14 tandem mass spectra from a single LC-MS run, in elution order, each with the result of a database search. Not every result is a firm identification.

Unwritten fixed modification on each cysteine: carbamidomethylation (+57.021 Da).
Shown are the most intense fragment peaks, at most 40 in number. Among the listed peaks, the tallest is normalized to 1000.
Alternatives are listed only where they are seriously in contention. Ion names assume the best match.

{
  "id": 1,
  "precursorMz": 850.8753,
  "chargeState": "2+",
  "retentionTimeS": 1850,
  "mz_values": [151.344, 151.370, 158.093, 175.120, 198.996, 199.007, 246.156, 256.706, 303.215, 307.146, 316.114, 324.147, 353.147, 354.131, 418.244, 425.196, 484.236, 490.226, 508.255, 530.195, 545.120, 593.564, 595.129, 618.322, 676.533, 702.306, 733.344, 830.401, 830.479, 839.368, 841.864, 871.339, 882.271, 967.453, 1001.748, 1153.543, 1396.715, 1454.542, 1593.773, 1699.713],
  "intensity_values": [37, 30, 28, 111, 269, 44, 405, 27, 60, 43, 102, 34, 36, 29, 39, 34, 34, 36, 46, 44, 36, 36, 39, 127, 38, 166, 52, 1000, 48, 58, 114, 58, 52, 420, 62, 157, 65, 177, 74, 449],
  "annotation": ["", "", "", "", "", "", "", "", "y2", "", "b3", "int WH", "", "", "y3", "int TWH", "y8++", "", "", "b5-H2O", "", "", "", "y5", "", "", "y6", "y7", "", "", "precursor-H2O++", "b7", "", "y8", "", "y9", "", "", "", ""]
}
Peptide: EDAMTWHPDAEDRK
Match probability: 0.99
Competing matches: none
Calculated monoisotopic mass: 1699.7260 Da
Bonds covered: 8 of 13
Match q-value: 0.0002

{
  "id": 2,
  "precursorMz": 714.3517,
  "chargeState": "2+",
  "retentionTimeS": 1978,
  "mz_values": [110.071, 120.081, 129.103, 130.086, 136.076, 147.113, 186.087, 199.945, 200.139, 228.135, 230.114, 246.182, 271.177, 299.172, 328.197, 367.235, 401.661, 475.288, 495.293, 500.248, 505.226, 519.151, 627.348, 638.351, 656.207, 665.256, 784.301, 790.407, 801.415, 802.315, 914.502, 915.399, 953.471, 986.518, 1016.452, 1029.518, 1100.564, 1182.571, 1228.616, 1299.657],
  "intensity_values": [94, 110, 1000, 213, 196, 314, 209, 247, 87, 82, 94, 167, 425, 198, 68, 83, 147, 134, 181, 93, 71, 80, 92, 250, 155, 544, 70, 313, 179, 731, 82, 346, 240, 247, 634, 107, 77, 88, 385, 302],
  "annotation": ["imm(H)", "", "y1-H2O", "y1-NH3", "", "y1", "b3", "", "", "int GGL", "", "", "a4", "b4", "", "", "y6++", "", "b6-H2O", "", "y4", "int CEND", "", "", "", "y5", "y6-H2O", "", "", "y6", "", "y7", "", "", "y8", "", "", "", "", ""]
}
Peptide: AGGLLTIHCENDK
Match probability: 0.99
Competing matches: none
Calculated monoisotopic mass: 1426.6875 Da
Bonds covered: 8 of 12
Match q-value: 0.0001
Likely interfering peptide: KAGAADLYYTQVK (2+, m/z 714.38): b2 200.139, y2 246.182, b4 328.197, y4 475.288, b7 627.348, y5 638.351, b8 790.407, y6 801.415, y7 914.502, b9 953.471, y9 1100.564, y11 1228.616, y12 1299.657

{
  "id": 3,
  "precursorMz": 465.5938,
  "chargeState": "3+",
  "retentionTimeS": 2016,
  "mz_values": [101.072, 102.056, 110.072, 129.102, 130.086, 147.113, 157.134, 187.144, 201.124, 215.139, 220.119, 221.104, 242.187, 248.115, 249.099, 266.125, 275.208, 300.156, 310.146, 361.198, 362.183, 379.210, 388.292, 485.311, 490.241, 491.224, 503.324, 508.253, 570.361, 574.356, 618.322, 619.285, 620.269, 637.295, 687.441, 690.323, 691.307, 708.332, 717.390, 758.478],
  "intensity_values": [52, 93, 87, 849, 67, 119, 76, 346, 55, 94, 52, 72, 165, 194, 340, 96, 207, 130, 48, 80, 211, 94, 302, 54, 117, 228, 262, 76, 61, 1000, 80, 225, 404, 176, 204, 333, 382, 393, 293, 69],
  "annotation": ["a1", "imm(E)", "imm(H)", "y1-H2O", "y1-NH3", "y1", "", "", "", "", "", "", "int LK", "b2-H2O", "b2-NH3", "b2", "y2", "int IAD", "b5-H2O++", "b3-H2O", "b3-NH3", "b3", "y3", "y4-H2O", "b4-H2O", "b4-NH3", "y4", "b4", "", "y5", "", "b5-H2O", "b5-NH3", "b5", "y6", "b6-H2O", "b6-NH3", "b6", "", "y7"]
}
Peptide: QHIEEAIADLKK
Match probability: 0.99
Competing matches: none
Calculated monoisotopic mass: 1393.7565 Da
Bonds covered: 10 of 11
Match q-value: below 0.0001

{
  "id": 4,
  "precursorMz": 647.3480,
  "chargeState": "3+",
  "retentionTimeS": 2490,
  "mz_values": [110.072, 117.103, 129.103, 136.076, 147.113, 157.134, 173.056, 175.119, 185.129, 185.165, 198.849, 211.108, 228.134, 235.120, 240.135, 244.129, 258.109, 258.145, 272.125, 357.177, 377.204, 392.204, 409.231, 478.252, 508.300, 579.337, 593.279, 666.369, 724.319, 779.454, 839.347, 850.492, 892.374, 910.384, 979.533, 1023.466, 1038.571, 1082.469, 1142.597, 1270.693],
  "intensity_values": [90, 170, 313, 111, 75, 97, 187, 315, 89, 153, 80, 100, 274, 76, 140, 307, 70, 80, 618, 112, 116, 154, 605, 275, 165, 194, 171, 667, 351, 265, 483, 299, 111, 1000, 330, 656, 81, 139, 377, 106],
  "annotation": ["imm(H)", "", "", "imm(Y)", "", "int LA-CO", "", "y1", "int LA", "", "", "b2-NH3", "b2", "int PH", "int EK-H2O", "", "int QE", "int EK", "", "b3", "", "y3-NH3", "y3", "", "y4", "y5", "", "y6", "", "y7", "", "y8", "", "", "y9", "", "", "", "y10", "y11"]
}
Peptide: VQELAEKYEALSAVPHR
Match probability: 0.99
Competing matches: none
Calculated monoisotopic mass: 1939.0163 Da
Bonds covered: 12 of 16
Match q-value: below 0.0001
Likely interfering peptide: DGVIADMDTTEK (2+, m/z 647.80): y1 147.113, b2 173.056, b3 272.125, y3 377.204, y4 478.252, y5 593.279, y6 724.319, y7 839.347, y8 910.384, y9 1023.466

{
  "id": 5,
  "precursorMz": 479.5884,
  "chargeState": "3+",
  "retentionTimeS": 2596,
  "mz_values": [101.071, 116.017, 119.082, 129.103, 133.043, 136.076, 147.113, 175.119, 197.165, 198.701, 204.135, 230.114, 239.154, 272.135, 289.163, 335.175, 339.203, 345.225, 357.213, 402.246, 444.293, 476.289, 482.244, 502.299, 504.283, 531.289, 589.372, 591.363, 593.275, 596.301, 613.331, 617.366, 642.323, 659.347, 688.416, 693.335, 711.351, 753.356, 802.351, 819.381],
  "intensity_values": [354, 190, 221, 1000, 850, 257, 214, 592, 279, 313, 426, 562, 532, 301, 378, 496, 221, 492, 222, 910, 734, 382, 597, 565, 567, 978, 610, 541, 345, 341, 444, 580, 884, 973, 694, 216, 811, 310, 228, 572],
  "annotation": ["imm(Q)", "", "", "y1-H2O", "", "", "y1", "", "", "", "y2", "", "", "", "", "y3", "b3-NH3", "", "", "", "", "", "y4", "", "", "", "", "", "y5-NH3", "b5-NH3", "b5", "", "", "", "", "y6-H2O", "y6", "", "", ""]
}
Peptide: KLNEQITQFMGK
Match probability: 0.90
Competing matches: none
Calculated monoisotopic mass: 1435.7493 Da
Bonds covered: 6 of 11
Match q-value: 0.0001
Likely interfering peptide: KIDFICQEINR (3+, m/z 479.25): y1 175.119, y2 289.163, b3 357.213, y3 402.246, b4 504.283, y4 531.289, b5 617.366, y5 659.347, y6 819.381

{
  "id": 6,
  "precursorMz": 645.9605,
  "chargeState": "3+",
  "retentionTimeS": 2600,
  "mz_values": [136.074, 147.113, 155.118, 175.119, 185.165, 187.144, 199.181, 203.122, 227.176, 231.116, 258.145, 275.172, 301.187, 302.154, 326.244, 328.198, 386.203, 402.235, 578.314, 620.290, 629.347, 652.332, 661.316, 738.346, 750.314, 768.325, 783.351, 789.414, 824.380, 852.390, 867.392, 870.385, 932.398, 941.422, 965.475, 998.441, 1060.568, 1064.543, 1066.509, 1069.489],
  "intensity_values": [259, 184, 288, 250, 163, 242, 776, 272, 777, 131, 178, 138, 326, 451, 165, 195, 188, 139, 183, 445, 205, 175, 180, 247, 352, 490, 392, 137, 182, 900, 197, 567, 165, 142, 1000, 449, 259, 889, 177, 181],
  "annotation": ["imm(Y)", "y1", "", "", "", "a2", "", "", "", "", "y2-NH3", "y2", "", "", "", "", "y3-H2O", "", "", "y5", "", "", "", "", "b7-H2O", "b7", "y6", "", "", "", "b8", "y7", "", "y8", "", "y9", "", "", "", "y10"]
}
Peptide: TIM(ox)DYGAVAGASYTDEQK
Match probability: 0.99
Competing matches: none
Calculated monoisotopic mass: 1934.8568 Da
Bonds covered: 9 of 17
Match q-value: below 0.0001
Likely interfering peptide: ILVINCGSSSLK (2+, m/z 645.86): b2 227.176, b3 326.244, y6 578.314, y7 738.346, y8 852.390, y9 965.475, y10 1064.543

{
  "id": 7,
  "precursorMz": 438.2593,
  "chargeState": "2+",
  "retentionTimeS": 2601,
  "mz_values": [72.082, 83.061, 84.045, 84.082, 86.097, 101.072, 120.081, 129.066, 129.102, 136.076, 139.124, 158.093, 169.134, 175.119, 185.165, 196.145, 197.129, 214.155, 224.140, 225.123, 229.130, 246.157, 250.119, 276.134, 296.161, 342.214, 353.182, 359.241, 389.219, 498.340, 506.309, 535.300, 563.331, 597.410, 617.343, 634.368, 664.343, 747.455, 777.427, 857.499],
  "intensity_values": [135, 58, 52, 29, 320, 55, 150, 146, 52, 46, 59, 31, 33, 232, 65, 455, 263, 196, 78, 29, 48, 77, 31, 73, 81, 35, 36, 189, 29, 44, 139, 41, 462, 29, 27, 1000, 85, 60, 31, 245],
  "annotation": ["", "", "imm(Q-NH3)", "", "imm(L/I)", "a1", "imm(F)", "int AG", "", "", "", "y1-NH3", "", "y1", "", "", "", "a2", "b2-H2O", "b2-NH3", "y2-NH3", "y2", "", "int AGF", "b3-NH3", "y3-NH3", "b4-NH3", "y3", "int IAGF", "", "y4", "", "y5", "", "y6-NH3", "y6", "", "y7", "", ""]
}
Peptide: QIAGFLAR
Match probability: 0.99
Competing matches: none
Calculated monoisotopic mass: 874.5025 Da
Bonds covered: 7 of 7
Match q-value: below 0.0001

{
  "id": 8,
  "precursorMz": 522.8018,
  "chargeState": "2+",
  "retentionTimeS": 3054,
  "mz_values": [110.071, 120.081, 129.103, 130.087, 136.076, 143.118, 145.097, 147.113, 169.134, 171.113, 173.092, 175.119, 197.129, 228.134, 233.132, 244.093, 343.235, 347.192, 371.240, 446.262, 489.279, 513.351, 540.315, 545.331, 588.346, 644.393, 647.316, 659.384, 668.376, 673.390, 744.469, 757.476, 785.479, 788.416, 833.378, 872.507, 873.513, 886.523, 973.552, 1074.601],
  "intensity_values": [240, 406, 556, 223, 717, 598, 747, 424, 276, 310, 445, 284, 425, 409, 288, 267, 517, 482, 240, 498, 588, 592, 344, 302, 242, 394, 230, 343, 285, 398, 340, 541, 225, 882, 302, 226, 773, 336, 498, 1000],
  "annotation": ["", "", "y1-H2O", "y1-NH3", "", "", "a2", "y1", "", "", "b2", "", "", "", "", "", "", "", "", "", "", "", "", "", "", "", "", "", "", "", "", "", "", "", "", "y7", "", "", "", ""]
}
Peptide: TAELEQLLK
Match probability: 0.90
Competing matches: none
Calculated monoisotopic mass: 1043.5863 Da
Bonds covered: 2 of 8
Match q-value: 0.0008
Likely interfering peptide: QIAINAGLDGAVVAEK (3+, m/z 523.63): y3 347.192, y4 446.262, b5 540.315, y5 545.331, b7 668.376, y7 673.390, y8 788.416

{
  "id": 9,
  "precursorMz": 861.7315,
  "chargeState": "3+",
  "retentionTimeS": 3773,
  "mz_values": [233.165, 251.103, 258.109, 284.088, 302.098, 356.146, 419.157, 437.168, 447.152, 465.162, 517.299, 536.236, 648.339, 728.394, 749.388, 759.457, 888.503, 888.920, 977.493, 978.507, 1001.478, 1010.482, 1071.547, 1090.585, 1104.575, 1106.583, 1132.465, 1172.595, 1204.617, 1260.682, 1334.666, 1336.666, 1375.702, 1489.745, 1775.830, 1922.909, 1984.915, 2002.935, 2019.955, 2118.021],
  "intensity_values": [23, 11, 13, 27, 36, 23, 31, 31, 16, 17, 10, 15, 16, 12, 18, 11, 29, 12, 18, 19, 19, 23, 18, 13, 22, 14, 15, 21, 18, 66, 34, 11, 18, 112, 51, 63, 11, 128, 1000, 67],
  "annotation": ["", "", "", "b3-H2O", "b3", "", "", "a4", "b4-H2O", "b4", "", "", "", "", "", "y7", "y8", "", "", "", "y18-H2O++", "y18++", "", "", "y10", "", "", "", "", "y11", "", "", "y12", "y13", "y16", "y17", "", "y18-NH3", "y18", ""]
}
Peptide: EGDYVPFGNDNDRTDELAVMVAR
Match probability: 0.99
Competing matches: none
Calculated monoisotopic mass: 2582.1707 Da
Bonds covered: 11 of 22
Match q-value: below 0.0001
Likely interfering peptide: FLQENLDLTMQIEK (2+, m/z 861.44): y4 517.299, y5 648.339, y6 749.388, y8 977.493, y9 1090.585

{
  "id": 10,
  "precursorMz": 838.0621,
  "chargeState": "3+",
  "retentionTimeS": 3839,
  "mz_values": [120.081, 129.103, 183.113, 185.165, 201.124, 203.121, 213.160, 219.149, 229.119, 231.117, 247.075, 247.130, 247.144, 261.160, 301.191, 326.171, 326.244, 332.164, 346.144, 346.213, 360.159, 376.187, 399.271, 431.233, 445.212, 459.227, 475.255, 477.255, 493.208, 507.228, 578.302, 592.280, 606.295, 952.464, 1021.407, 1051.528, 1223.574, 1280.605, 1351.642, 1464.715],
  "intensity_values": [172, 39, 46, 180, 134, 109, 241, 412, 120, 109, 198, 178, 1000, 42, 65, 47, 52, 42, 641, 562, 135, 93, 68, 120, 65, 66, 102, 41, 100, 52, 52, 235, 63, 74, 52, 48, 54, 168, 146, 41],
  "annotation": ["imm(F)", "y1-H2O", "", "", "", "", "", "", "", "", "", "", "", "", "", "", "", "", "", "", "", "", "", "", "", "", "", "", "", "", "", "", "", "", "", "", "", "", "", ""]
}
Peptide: QVMAPLDFEMAQELHMHLEDK
Match probability: 0.60
Competing matches: none
Likely interfering peptide: VIIAGGDVDTFEEAIK (2+, m/z 838.94): b2 213.160, b3 326.244, y8 952.464, y9 1051.528, y11 1223.574, y12 1280.605, y13 1351.642, y14 1464.715

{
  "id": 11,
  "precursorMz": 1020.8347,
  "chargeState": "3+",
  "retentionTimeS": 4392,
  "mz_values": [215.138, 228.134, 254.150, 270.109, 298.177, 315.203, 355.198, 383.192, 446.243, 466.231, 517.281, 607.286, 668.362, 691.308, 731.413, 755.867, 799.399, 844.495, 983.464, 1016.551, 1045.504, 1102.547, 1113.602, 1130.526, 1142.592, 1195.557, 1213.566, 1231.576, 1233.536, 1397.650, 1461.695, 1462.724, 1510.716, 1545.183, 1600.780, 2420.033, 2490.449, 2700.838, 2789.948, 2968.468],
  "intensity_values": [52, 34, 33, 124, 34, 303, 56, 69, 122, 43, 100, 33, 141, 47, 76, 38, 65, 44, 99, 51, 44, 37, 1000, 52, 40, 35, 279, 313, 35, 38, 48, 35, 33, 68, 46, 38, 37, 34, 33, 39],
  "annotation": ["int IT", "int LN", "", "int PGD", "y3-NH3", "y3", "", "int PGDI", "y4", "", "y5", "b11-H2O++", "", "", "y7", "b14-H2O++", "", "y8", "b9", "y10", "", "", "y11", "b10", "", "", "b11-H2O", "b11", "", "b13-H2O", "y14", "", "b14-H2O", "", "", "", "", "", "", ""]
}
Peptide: EGLNGDLFHFTPSLASCTPGDITLAMPAK
Match probability: 0.90
Competing matches: none
Calculated monoisotopic mass: 3059.4732 Da
Bonds covered: 11 of 28
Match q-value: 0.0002

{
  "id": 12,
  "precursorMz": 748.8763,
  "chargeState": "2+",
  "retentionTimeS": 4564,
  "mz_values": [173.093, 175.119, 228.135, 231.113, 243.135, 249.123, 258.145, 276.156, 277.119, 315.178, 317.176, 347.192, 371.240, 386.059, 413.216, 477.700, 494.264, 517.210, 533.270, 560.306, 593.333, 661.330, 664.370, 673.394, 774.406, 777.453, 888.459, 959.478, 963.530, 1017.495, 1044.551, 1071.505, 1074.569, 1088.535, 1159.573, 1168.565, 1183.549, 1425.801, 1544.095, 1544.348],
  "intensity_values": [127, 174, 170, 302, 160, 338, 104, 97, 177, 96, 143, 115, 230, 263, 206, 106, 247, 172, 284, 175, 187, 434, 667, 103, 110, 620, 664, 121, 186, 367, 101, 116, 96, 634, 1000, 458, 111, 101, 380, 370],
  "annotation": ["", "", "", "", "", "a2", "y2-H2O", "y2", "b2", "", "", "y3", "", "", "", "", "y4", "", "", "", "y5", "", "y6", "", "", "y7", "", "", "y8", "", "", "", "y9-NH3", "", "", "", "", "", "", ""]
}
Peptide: EFEQWIAVFAEK
Match probability: 0.99
Competing matches: none
Calculated monoisotopic mass: 1495.7347 Da
Bonds covered: 8 of 11
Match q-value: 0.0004
Likely interfering peptide: LEYTVIGVNVAAENLQAAESR (3+, m/z 749.72): y1 175.119, b2 243.135, y5 533.270, y6 661.330, y8 888.459, y9 1017.495, y10 1088.535, y11 1159.573

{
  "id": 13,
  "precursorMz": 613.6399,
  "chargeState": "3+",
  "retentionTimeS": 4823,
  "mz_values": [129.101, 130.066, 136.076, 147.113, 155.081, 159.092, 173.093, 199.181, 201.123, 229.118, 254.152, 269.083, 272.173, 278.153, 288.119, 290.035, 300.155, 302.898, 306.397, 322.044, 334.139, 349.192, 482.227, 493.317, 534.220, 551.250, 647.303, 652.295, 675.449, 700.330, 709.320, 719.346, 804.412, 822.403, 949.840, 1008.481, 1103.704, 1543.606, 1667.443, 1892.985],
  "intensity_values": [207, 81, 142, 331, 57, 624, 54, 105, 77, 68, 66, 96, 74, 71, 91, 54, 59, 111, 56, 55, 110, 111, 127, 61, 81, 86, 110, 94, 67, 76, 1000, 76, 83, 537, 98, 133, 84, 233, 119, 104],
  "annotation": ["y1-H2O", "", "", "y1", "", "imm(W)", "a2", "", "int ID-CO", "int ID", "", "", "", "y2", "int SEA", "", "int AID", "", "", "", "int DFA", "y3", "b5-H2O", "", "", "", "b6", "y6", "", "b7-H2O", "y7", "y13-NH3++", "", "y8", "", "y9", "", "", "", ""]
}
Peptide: EAAIDFALWLGSSEAMK
Match probability: 0.99
Competing matches: none
Calculated monoisotopic mass: 1837.8920 Da
Bonds covered: 8 of 16
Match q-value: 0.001

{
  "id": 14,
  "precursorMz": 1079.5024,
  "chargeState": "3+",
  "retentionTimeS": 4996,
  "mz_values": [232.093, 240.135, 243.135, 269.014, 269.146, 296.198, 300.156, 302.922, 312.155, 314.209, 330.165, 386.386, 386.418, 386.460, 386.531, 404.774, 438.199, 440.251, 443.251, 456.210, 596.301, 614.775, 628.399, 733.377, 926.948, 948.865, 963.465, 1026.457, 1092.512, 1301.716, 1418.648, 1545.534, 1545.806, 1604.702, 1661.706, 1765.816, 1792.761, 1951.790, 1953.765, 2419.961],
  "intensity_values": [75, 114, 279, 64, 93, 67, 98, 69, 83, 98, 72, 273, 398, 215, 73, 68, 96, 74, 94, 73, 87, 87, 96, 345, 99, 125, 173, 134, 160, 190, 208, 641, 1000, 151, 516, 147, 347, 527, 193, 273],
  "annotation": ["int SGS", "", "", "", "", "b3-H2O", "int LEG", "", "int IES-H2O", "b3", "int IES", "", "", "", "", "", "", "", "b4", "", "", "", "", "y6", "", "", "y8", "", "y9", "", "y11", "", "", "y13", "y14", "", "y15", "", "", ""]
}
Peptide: SIIESGSILEGVVCMGADYYETEAEKEEK
Match probability: 0.90
Competing matches: none
Calculated monoisotopic mass: 3235.4788 Da
Bonds covered: 9 of 28
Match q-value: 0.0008

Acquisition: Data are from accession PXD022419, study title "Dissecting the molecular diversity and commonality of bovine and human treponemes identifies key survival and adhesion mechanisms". Sample conditions: organism: Treponema phagedenis; material: cell pellet. The proteins were cleaved with trypsin. Acquisition instrument: Q Exactive.